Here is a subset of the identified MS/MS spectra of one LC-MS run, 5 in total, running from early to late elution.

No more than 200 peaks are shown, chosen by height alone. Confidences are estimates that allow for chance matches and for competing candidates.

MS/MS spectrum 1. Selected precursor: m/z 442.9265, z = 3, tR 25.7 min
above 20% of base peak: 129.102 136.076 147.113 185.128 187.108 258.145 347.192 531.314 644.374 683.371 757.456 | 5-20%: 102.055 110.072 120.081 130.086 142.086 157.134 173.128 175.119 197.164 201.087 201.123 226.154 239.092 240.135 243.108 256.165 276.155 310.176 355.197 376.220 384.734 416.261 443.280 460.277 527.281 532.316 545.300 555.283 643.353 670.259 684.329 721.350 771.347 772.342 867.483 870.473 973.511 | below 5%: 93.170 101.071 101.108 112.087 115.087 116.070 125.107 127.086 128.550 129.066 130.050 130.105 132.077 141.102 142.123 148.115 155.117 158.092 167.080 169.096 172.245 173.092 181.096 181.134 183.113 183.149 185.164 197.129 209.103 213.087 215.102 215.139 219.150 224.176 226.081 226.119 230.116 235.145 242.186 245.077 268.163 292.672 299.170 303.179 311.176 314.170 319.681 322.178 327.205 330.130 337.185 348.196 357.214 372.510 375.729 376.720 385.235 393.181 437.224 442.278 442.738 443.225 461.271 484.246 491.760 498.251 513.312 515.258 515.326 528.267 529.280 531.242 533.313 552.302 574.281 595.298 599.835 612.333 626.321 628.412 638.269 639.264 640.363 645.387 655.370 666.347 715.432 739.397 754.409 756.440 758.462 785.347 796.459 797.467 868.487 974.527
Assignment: KPKEEAIALAEK (99%)
Precursor mass error: +1.7 ppm | Intensity explained: 40% | Organism: Mytilus edulis
Assignments: 147.113 y1, 276.155 y2, 347.192 y3, 460.277 y4, 531.314 y5, 715.432 y7, 973.511 y9, 599.835 y11^2, 226.154 b2, 612.333 b5, 683.371 b6, 796.459 b7, 867.483 b8, 129.102 y1-H2O, 130.086 y1-NH3, 258.145 y2-H2O, 666.347 b6-NH3, 101.108 a1, 256.165 int(AIA), 314.170 int(EAI), 330.130 int(EEA), 337.185 int(PKE-H2O), 355.197 int(PKE), 102.055 E immonium, 130.105 y1-H2O 13C, 148.115 y1 13C, 348.196 y3 13C, 532.316 y5 13C, 797.467 b7 13C, 868.487 b8 13C

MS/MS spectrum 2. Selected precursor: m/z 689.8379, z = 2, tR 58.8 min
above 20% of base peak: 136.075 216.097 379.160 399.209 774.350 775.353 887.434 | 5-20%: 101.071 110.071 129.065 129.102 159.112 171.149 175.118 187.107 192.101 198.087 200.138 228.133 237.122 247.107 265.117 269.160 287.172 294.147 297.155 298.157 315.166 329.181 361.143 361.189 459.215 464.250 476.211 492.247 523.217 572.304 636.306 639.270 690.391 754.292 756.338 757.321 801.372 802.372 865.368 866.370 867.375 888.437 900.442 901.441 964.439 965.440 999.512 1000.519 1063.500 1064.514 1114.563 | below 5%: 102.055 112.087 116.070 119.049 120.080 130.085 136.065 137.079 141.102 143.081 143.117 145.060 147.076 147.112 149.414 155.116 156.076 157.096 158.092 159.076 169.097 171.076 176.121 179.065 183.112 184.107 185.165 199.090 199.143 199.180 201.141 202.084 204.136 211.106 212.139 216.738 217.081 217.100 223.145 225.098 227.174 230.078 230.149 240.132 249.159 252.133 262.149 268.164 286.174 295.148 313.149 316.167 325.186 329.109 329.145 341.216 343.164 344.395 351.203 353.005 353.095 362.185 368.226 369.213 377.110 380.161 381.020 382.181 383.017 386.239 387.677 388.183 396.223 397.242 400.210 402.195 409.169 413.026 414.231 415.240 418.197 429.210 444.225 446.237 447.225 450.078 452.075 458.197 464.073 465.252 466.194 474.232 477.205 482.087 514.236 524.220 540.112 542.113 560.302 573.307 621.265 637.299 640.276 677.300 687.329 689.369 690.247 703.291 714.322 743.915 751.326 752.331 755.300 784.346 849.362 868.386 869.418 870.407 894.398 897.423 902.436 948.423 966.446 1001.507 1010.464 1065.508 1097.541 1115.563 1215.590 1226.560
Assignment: YTNILPYDHSR (99%)
Precursor mass error: -4.7 ppm | Intensity explained: 49%
Assignments: 175.118 y1, 262.149 y2, 399.209 y3, 514.236 y4, 677.300 y5, 774.350 y6, 387.677 y6^2, 887.434 y7, 444.225 y7^2, 1000.519 y8, 1114.563 y9, 265.117 b2, 379.160 b3, 492.247 b4, 158.092 y1-NH3, 382.181 y3-NH3, 756.338 y6-H2O, 757.321 y6-NH3, 869.418 y7-H2O, 870.407 y7-NH3, 1097.541 y9-NH3, 247.107 b2-H2O, 474.232 b4-H2O, 237.122 a2, 464.250 a4, 198.087 int(TN-H2O), 199.180 int(IL-CO), 200.138 int(NI-CO), 216.097 int(TN), 225.098 int(HS), 227.174 int(IL), 228.133 int(NI), 329.181 int(TNI), 341.216 int(NIL), 110.071 H immonium, 112.087 R-NH3 immonium, 136.075 Y immonium, 137.079 Y immonium 13C, 176.121 y1 13C, 199.090 int(TN-H2O) 13C, 201.141 int(NI-CO) 13C, 217.100 int(TN) 13C, 380.161 b3 13C, 388.183 y6^2 13C, 400.210 y3 13C, 465.252 a4 13C, 775.353 y6 13C, 888.437 y7 13C, 1115.563 y9 13C

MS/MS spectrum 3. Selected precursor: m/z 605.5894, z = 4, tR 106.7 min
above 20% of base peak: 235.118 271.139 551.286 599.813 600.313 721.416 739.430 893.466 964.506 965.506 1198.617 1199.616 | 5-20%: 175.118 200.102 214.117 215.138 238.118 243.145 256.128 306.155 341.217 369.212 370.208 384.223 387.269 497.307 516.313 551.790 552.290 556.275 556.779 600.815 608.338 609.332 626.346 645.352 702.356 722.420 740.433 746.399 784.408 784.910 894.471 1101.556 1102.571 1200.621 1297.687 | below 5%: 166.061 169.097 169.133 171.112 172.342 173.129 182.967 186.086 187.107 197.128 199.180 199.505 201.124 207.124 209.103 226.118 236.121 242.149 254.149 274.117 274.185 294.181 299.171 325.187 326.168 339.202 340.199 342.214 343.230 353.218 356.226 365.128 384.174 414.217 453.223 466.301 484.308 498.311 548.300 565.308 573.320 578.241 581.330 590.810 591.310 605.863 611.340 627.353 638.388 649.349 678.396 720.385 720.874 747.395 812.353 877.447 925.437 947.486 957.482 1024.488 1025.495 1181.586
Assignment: EIKPSAIIGAAAVPHAFTEEIVR (99%)
Precursor mass error: +0.6 ppm | Intensity explained: 83% | Organism: Mytilus edulis
Assignments: 175.118 y1, 274.185 y2, 387.269 y3, 516.313 y4, 645.352 y5, 746.399 y6, 893.466 y7, 964.506 y8, 1101.556 y9, 551.286 y9^2, 1198.617 y10, 599.813 y10^2, 1297.687 y11, 649.349 y11^2, 720.385 y13^2, 784.408 y15^2, 626.346 b6, 739.430 b7, 947.486 y8-NH3, 1181.586 y10-NH3, 590.810 y10-H2O^2, 353.218 b3-H2O, 608.338 b6-H2O, 721.416 b7-H2O, 215.138 a2, 343.230 a3, 169.133 int(VP-CO), 171.112 int(IG), 197.128 int(VP), 200.102 int(GAA), 207.124 int(PH-CO), 209.103 int(HA), 214.117 int(AAA), 235.118 int(PH), 238.118 int(PSA-H2O), 242.149 int(IGA), 256.128 int(PSA), 271.139 int(GAAA), 306.155 int(PHA), 339.202 int(AAVP), 369.212 int(PSAI), 384.223 int(KPSA), 453.223 int(PHAF), 236.121 int(PH) 13C, 551.790 y9^2 13C, 552.290 y9^2 13C2, 591.310 y10-H2O^2 13C, 600.313 y10^2 13C, 600.815 y10^2 13C2, 627.353 b6 13C, 722.420 b7-H2O 13C, 740.433 b7 13C, 784.910 y15^2 13C, 894.471 y7 13C, 965.506 y8 13C, 1199.616 y10 13C, 1200.621 y10 13C2

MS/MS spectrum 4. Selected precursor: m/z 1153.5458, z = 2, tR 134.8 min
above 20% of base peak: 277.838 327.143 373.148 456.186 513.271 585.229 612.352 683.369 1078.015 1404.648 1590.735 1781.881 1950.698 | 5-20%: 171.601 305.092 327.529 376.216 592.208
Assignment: (ac)-SWGTELWDQYDTVAVHTQK (90%)
Precursor mass error: +5.2 ppm | Intensity explained: 64% | Organism: Mytilus edulis
Assignments: 376.216 y3, 513.271 y4, 612.352 y5, 683.369 y6, 1404.648 y12, 1590.735 y13, 373.148 b3, 456.186 b4-H2O, 585.229 b5-H2O

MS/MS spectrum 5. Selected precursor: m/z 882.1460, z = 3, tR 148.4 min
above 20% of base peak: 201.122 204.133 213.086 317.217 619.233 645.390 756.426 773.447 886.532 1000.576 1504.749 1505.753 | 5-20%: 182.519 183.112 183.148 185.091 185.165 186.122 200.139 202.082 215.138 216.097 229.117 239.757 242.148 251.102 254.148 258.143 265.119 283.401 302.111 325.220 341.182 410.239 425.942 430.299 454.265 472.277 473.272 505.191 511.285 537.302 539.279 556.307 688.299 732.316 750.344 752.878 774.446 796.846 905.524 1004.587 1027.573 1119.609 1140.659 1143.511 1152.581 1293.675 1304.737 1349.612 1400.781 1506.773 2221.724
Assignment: LSLSALGSLANLPDYENIQNTLLGK (90%)
Precursor mass error: +1.6 ppm | Intensity explained: 67% | Organism: Mytilus edulis
Assignments: 204.133 y2, 317.217 y3, 430.299 y4, 645.390 y6, 773.447 y7, 886.532 y8, 1000.576 y9, 1504.749 y13, 752.878 y13^2, 201.122 b2, 472.277 b5, 1027.573 b11, 1140.659 b12, 186.122 y2-H2O, 756.426 y7-NH3, 556.307 y10-H2O^2, 183.112 b2-H2O, 454.265 b5-H2O, 185.091 int(PD-CO), 213.086 int(PD), 215.138 int(TL), 216.097 int(NT), 242.148 int(IQ), 258.143 int(LGS), 505.191 int(PDYE), 619.233 int(PDYEN), 732.316 int(PDYENI), 774.446 y7 13C, 1505.753 y13 13C

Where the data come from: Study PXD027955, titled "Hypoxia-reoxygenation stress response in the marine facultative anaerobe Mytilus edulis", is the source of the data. In terms of species, the sample is from Mytilus edulis. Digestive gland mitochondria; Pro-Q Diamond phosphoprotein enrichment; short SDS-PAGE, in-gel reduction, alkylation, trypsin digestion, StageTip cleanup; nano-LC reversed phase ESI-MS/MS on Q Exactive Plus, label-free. Digestion was done with trypsin.